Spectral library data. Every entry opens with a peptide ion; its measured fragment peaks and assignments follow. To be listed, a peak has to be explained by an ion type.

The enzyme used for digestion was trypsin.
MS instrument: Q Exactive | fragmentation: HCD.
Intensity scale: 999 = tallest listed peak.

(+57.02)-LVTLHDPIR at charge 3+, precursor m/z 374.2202
86.097	595	immonium L/I
110.072	300	immonium H
143.118	999	a1
173.128	85	int VT-28
175.119	223	y1
201.123	99	int VT
242.186	182	a2
251.150	47	int LH
253.093	113	int HD
288.203	54	y2
319.174	539	y5^2+
352.199	66	int TLH
385.255	554	y3
426.240	349	y7^2+
467.221	55	int TLHD
475.775	102	y8^2+
500.282	193	y4
637.340	212	y5
750.423	48	y6
Estimated confidence: fairly confident